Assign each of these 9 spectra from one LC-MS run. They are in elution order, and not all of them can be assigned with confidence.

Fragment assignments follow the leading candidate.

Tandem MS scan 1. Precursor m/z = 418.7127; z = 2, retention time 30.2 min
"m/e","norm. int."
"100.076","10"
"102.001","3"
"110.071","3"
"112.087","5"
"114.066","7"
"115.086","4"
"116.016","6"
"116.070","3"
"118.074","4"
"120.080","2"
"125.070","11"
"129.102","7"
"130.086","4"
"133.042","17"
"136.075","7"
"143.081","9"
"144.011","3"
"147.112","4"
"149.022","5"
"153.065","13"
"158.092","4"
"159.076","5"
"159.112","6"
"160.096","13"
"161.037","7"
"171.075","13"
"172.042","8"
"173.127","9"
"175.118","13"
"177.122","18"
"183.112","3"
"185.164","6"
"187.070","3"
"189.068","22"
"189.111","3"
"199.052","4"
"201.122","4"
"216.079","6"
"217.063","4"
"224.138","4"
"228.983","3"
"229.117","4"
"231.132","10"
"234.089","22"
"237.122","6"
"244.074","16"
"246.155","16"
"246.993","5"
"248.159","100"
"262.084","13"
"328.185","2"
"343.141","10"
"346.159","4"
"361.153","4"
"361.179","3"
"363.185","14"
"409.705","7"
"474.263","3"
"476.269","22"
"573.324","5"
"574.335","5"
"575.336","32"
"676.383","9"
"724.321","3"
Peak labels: 112.087 -> R-NH3 immonium | 133.042 -> a1 | 158.092 -> y1-NH3 | 175.118 -> y1 | 234.089 -> a2 | 244.074 -> b2-H2O | 246.155 -> y2 | 262.084 -> b2 | 328.185 -> internal VID | 343.141 -> b3-H2O | 361.153 -> b3 | 361.179 -> y3 | 474.263 -> y4 | 573.324 -> y5
First choice: C[+57.0215]TVIDAR selected as M+2 (confident)
PTMs: carbamidomethylation on C1 | Formula: C33H59N11O12S | Residues whose order the peaks leave open: C1-T2

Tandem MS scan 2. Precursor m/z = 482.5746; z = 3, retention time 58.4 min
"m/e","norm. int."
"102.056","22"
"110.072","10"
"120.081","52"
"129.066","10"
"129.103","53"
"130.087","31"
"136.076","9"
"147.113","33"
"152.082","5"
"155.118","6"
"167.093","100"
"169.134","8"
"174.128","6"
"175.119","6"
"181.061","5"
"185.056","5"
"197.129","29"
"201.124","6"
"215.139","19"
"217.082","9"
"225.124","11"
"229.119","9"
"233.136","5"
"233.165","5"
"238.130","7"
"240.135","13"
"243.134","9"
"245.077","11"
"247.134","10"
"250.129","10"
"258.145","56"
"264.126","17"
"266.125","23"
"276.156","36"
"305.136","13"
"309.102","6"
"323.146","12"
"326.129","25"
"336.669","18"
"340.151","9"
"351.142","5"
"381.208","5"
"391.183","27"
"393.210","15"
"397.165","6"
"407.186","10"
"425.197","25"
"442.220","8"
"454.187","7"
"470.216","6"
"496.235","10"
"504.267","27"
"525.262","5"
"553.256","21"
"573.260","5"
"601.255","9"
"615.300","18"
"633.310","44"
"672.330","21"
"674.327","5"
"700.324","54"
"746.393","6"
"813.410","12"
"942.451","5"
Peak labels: 102.056 -> E immonium | 110.072 -> H immonium | 120.081 -> F immonium | 129.066 -> internal AG | 129.103 -> y1-H2O | 130.087 -> y1-NH3 | 147.113 -> y1 | 201.124 -> internal ID-CO | 215.139 -> internal IE-CO | 217.082 -> internal DE-CO | 225.124 -> internal IE-H2O | 229.119 -> internal ID | 238.130 -> internal H[+57.0215]A-CO | 243.134 -> internal IE | 245.077 -> internal DE | 258.145 -> y2-H2O | 266.125 -> internal H[+57.0215]A | 276.156 -> y2 | 323.146 -> internal H[+57.0215]AG | 326.129 -> internal MH[+57.0215] | 391.183 -> y3 | 397.165 -> internal MH[+57.0215]A | 407.186 -> b3-H2O | 425.197 -> b3 | 454.187 -> internal MH[+57.0215]AG | 470.216 -> internal H[+57.0215]AGF | 496.235 -> b4 | 504.267 -> y4 | 525.262 -> a5 | 553.256 -> b5 | 615.300 -> y5-H2O | 633.310 -> y5 | 672.330 -> a6 | 700.324 -> b6 | 746.393 -> y6 | 813.410 -> b7 | 942.451 -> b8
First choice: VMH[+57.0215]AGFIEIDEK (possible) or [+57.0215]-VMHAGFIEIDEK (unlikely)
Localization is not certain.

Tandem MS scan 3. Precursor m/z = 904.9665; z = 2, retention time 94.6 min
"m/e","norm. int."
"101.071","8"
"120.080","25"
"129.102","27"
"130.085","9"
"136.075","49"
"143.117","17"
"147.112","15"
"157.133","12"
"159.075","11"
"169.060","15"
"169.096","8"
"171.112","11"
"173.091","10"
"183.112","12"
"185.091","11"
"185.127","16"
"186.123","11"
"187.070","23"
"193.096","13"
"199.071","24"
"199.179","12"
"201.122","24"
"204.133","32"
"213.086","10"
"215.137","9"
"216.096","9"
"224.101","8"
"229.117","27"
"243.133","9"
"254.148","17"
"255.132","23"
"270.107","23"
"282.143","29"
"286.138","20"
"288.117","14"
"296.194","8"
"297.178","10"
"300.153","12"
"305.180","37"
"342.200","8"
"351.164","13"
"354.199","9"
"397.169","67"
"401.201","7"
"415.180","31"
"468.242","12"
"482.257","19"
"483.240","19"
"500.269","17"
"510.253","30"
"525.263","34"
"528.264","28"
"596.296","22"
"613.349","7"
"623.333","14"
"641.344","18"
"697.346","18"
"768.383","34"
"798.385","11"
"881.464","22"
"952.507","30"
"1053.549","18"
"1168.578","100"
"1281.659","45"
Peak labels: 129.102 -> y1-H2O | 130.085 -> y1-NH3 | 136.075 -> Y immonium | 143.117 -> internal GL-CO | 147.112 -> y1 | 157.133 -> internal AI-CO | 159.075 -> a2 | 169.060 -> b2-H2O | 171.112 -> internal GL | 173.091 -> internal TA | 185.127 -> internal AI | 186.123 -> y2-H2O | 187.070 -> b2 | 201.122 -> internal LD-CO | 204.133 -> y2 | 229.117 -> internal LD | 270.107 -> internal N[+0.9840]TA-H2O | 282.143 -> b3-H2O | 286.138 -> internal GLD | 288.117 -> internal N[+0.9840]TA | 300.153 -> b3 | 305.180 -> y3 | 342.200 -> internal LDL | 397.169 -> b4-H2O | 401.201 -> internal LN[+0.9840]TA | 415.180 -> b4 | 468.242 -> y4 | 500.269 -> a5 | 510.253 -> b5-H2O | 525.263 -> y5 | 528.264 -> b5 | 596.296 -> y6 | 613.349 -> a6 | 623.333 -> b6-H2O | 641.344 -> b6 | 697.346 -> y7 | 768.383 -> y8 | 881.464 -> y9 | 952.507 -> y10 | 1053.549 -> y11 | 1168.578 -> y12 | 1281.659 -> y13
First choice: EGLDLLN[+0.9840]TAIATAGYTGK (confident)
PTMs: deamidation on N7 | Formula: C79H129N19O29 | Residues whose order the peaks leave open: E1-G2

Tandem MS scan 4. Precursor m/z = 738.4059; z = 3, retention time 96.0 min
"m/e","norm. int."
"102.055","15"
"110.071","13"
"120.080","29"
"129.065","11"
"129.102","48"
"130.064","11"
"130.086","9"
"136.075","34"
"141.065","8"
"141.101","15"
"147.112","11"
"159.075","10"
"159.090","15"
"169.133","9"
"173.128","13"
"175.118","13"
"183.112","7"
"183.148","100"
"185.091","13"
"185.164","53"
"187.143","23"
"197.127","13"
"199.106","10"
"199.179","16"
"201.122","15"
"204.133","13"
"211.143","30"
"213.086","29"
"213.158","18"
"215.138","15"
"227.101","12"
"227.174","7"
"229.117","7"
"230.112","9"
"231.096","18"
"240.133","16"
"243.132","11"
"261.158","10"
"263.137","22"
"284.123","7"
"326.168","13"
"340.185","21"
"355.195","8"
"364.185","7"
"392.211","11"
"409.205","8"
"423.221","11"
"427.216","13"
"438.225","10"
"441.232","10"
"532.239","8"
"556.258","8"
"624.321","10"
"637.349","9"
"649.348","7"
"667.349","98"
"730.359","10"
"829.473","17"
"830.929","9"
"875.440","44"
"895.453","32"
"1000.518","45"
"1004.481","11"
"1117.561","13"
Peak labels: 102.055 -> E immonium | 129.102 -> y1-H2O | 130.086 -> y1-NH3 | 147.112 -> y1 | 185.164 -> a2 | 204.133 -> y2 | 213.158 -> b2 | 340.185 -> internal PIE | 355.195 -> internal PEK | 392.211 -> y4 | 438.225 -> y8^2 | 441.232 -> internal PIET | 649.348 -> y6 | 667.349 -> y18^3 | 830.929 -> y15^2 | 875.440 -> y8 | 895.453 -> y16^2 | 1000.518 -> y18^2 | 1004.481 -> y9 | 1117.561 -> y10
First choice: LVPIETLTEVIEPEKESTGK selected as M+1 (confident)
PTMs: none | Formula: C98H166N22O35 | Residues whose order the peaks leave open: L1-V2, P3-I4, T6-V10, P13-E14, K15-E16, S17-T18

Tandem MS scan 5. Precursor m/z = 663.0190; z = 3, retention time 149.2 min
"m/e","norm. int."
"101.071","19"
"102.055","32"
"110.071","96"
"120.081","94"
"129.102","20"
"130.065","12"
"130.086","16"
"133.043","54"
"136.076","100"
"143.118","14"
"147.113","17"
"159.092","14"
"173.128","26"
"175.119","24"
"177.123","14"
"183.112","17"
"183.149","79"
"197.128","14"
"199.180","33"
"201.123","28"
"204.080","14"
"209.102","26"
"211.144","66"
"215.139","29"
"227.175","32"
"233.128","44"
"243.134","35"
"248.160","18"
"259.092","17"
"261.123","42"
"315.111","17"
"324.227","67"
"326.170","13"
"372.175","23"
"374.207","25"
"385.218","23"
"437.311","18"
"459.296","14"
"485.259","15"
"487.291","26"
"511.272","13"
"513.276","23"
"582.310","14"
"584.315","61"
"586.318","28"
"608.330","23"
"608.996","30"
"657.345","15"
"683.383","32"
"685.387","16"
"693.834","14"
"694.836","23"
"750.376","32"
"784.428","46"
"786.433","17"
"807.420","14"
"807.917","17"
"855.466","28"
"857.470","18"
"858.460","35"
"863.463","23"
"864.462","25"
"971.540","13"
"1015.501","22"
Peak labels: 101.071 -> Q immonium | 102.055 -> E immonium | 110.071 -> H immonium | 133.043 -> C(cam) immonium | 136.076 -> Y immonium | 175.119 -> y1 | 233.128 -> a2 | 261.123 -> b2 | 324.227 -> internal PLL | 372.175 -> internal LEE | 374.207 -> b3 | 437.311 -> internal PLLL | 459.296 -> a4 | 485.259 -> internal LLEE | 487.291 -> b4 | 511.272 -> y4 | 582.310 -> y5 | 858.460 -> b7 | 971.540 -> b8
First choice: YPLLLEELC[+57.0215]ATVAQHAR selected as M+3 (likely)

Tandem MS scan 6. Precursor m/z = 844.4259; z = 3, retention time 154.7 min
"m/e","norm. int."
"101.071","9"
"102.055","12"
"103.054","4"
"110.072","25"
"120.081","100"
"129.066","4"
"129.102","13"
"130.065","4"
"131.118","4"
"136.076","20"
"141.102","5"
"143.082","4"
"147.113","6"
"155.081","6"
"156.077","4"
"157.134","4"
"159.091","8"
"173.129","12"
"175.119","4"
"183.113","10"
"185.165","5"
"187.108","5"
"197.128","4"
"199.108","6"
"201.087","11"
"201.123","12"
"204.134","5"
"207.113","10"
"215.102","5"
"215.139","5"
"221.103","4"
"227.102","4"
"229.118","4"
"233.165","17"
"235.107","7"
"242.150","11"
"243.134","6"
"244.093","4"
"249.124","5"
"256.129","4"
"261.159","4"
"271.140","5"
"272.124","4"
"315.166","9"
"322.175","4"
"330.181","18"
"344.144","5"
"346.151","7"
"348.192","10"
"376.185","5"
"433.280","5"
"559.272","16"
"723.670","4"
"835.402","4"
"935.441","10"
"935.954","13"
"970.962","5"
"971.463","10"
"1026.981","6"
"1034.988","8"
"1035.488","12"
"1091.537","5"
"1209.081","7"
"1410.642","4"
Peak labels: 101.071 -> Q immonium | 102.055 -> E immonium | 110.072 -> H immonium | 120.081 -> F immonium | 129.102 -> y1-H2O | 143.082 -> internal AA | 147.113 -> y1 | 173.129 -> a2 | 183.113 -> b2-H2O | 187.108 -> y2-NH3 | 199.108 -> internal PE-CO | 201.087 -> internal AE | 201.123 -> b2 | 204.134 -> y2 | 207.113 -> internal SF-CO | 215.102 -> internal DV | 215.139 -> internal EL-CO | 227.102 -> internal PE | 229.118 -> internal ID | 233.165 -> internal FI-CO | 235.107 -> internal SF | 242.150 -> internal IQ | 243.134 -> internal EL | 261.159 -> internal FI | 271.140 -> internal QAA | 272.124 -> internal AAE | 315.166 -> y3-H2O | 330.181 -> b3-H2O | 344.144 -> internal DVE | 348.192 -> b3 | 376.185 -> internal FID | 559.272 -> y5 | 835.402 -> y14^2 | 935.441 -> y16^2 | 970.962 -> y17^2 | 971.463 -> y17^2 iso1 | 1034.988 -> y18^2 | 1035.488 -> y18^2 iso1 | 1091.537 -> y19^2
First choice: ISFIQAAEFIDVELEQHPEEGK selected as M+2 (probable)
PTMs: none | Formula: C114H173N27O38 | Source protein: Immunoglobulin I-set domain containing protein (Bma-ncam-1, A0A4E9EVL4) | Protein positions: 129-150 | Species: Brugia malayi | Residues whose order the peaks leave open: I1-S2, A7-E8, F9-H17, P18-E20

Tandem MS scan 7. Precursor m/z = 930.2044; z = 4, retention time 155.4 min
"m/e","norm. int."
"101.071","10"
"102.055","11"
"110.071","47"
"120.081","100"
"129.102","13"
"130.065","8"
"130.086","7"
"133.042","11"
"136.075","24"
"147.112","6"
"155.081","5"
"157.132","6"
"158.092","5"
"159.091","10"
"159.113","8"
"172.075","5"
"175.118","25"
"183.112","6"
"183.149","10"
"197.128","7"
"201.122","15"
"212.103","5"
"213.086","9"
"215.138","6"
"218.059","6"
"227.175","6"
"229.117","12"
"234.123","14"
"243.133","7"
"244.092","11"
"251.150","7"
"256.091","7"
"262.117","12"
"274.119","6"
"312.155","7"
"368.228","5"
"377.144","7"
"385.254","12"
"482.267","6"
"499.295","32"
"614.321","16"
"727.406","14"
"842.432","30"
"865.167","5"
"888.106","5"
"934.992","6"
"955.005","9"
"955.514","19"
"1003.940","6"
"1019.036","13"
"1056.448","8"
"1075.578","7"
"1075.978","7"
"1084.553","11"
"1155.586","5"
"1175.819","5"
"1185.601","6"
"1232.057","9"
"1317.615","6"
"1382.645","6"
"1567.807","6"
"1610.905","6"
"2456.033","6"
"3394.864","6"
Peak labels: 101.071 -> Q immonium | 102.055 -> E immonium | 110.071 -> H immonium | 120.081 -> F immonium | 133.042 -> C(cam) immonium | 158.092 -> y1-NH3 | 159.091 -> W immonium | 175.118 -> y1 | 201.122 -> internal DI-CO | 212.103 -> internal NP | 215.138 -> internal EL-CO | 218.059 -> internal GC[+57.0215] | 229.117 -> internal DI | 234.123 -> a2 | 243.133 -> internal EL | 244.092 -> internal NE | 251.150 -> internal IH | 262.117 -> b2 | 274.119 -> internal C[+57.0215]I | 368.228 -> y3-NH3 | 377.144 -> b3 | 385.254 -> y3 | 482.267 -> y4-NH3 | 499.295 -> y4 | 614.321 -> y5 | 727.406 -> y6 | 842.432 -> y7 | 955.005 -> y17^2 | 955.514 -> y8 | 1019.036 -> y18^2 | 1056.448 -> b8 | 1075.578 -> y19^2 | 1075.978 -> b17^2 | 1084.553 -> y9 | 1155.586 -> y10 | 1232.057 -> b20^2
First choice: NFDIHWNEFFGC[+57.0215]IQSVRPSQVAELDLDNPIR selected as M+1 (confident)
PTMs: carbamidomethylation on C12 | Formula: C166H246N46O50S | Source protein: BMA-LAM-3 (bma-lam-3, A0A0I9N666) | Protein positions: 2597-2627 | Species: Brugia malayi | Residues whose order the peaks leave open: N1-F2, I4-E8, F9-C12, S15-R17, P18-Q20, P29-I30

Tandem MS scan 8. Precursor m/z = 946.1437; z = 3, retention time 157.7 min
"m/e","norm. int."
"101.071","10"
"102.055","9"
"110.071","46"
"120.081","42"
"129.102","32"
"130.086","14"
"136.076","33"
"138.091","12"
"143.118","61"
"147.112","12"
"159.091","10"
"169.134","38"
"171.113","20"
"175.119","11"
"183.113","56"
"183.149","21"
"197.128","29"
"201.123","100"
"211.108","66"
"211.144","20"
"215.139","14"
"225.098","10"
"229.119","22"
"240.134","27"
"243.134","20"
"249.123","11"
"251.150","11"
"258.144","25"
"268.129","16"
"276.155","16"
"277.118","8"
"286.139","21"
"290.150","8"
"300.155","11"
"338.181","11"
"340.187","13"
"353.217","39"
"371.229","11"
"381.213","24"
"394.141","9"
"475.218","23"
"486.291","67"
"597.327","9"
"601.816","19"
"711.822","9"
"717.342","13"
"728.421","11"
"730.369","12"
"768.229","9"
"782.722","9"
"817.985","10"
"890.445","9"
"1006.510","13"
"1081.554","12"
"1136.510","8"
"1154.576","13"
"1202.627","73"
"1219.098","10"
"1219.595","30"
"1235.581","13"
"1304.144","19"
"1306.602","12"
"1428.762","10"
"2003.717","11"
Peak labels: 102.055 -> a1 | 110.071 -> H immonium | 120.081 -> F immonium | 129.102 -> y1-H2O | 130.086 -> y1-NH3 | 136.076 -> Y immonium | 143.118 -> internal GI-CO | 147.112 -> y1 | 169.134 -> internal VP-CO | 171.113 -> internal GI | 183.149 -> internal PL-CO | 197.128 -> internal VP | 201.123 -> a2 | 211.108 -> b2-H2O | 211.144 -> internal PL | 215.139 -> internal IE-CO | 225.098 -> internal SH | 229.119 -> b2 | 243.134 -> internal IE | 249.123 -> internal EF-CO | 251.150 -> internal HL | 258.144 -> a3 | 268.129 -> b3-H2O | 276.155 -> y2 | 277.118 -> internal EF | 286.139 -> b3 | 300.155 -> internal GIE | 338.181 -> internal SHL | 340.187 -> internal IEP | 371.229 -> y3-H2O | 381.213 -> b4-H2O | 394.141 -> internal FMD | 475.218 -> internal PVYD | 486.291 -> y4 | 597.327 -> y5-H2O | 601.816 -> y10^2 | 717.342 -> internal PVYDIE | 728.421 -> y6 | 1006.510 -> y8 | 1154.576 -> y19^2 | 1202.627 -> y10 | 1219.098 -> y20^2 | 1219.595 -> y20^2 iso1 | 1304.144 -> y22^2
First choice: EVGIEFMDLYSHLVPVYDIEPLEK selected as M+1 (probable)
PTMs: none | Formula: C132H199N27O40S | Residues whose order the peaks leave open: E1-V2, F6-V14, P15-V16, Y17-D18, I19-E20, P21-L22

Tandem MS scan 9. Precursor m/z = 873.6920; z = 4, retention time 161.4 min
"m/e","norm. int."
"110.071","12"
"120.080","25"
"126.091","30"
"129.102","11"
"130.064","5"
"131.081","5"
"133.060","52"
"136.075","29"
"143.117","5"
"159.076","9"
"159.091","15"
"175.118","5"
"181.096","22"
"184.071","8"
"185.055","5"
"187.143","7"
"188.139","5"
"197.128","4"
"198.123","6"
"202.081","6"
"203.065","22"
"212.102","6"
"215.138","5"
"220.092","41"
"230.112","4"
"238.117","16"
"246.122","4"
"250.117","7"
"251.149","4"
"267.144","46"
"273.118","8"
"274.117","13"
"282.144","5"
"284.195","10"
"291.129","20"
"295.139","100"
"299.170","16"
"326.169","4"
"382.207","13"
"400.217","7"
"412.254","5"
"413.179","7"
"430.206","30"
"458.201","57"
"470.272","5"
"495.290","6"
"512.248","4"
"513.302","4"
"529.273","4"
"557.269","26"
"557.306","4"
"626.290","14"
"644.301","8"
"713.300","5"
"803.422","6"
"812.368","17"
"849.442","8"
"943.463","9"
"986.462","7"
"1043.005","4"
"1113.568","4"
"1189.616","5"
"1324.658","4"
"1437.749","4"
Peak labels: no assignments
First choice: not identified

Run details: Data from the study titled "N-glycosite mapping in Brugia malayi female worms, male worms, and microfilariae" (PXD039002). The sample under study is from Brugia malayi. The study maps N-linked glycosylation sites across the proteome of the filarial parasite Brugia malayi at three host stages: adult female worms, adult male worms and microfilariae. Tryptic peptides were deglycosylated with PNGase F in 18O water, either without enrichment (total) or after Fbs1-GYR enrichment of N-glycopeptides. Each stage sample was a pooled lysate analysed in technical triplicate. Sample conditions: material: microfilariae; time: microfilariae; treatment: PNGase F deglycosylation in 18O water; extract: total tryptic peptides (no enrichment). Proteolysis was carried out with trypsin. The instrument in this experiment was Q Exactive; ions were fragmented by HCD.